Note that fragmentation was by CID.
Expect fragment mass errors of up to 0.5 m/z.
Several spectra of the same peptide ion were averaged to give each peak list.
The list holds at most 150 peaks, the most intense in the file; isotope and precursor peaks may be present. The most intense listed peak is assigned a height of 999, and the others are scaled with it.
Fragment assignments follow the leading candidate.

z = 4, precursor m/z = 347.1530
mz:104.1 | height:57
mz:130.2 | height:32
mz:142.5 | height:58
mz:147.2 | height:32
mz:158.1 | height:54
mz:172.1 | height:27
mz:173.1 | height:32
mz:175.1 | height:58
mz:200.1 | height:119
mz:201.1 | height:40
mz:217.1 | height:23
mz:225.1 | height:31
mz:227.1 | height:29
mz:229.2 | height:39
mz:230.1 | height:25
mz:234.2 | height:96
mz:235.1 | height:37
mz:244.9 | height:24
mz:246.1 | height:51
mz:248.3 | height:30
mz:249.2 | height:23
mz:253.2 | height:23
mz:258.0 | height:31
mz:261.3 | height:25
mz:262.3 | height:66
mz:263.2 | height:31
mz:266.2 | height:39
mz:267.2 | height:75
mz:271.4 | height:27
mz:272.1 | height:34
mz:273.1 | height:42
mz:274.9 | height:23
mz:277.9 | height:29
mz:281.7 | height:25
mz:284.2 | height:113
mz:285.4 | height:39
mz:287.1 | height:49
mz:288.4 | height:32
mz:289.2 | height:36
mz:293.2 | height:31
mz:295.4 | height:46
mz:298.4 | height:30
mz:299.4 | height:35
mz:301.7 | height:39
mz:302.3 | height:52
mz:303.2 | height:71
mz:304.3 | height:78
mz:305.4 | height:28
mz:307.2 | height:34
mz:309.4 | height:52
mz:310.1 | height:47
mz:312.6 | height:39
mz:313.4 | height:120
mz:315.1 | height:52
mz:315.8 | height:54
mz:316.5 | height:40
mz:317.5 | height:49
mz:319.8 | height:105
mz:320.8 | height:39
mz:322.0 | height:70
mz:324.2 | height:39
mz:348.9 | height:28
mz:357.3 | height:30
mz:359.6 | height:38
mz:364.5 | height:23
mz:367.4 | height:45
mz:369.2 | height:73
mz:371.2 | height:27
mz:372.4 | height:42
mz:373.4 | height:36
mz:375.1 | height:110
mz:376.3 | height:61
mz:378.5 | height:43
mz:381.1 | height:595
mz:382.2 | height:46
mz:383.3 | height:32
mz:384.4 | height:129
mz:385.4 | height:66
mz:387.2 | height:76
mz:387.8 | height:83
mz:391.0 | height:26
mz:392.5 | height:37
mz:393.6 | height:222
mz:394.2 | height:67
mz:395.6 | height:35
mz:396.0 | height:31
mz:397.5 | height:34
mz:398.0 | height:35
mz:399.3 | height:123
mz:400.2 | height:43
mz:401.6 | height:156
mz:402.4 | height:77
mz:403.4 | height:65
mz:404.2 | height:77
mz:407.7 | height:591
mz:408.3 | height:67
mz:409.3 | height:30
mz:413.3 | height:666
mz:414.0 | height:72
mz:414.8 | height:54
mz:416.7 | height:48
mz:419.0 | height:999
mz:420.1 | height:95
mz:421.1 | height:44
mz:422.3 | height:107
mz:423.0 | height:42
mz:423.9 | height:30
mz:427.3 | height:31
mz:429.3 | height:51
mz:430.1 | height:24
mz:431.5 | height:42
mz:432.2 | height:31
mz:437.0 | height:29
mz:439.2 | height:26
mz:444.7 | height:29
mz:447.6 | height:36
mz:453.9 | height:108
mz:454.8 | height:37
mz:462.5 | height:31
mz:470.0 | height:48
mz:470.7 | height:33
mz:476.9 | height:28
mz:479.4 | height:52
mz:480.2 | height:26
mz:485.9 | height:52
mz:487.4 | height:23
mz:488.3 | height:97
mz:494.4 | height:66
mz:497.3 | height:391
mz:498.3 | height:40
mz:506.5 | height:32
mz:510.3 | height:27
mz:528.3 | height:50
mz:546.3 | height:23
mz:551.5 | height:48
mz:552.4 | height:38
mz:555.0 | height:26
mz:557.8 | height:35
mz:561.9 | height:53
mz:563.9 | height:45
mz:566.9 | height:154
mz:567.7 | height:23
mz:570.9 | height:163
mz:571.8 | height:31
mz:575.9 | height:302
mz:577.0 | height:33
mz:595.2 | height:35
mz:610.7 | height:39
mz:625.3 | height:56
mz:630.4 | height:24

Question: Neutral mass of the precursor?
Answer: 1384.583 Da, from (m/z − 1.00728) × 4.

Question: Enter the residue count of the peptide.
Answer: Length: 12 residues.

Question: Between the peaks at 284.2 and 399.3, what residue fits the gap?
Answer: The match is aspartate (D): gap 115.1, residue mass 115.0.

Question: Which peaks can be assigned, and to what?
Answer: y2 = 284.2, y3 = 399.3, y3 2+ = 200.1, y5 2+ = 313.4, y8 2+ = 453.9, y9 2+ = 497.3, y10 2+ = 570.9, y11 3+ = 419.0, y9-H2O 2+ = 488.3, b3-H2O or y10-H2O 3+ = 375.1, b7 2+ or y10 3+ = 381.1, y3 M+1 = 400.2

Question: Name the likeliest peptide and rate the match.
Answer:
* MNFSHGSPEDHK [confident]

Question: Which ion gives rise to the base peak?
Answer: m/z 419.0: y11 3+, the last 11 residues (NFSHGSPEDHK), charge 3+.

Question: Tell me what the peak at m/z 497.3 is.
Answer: m/z 497.3 is assigned as y9 2+, that is, the last 9 residues (SHGSPEDHK), charge 2+.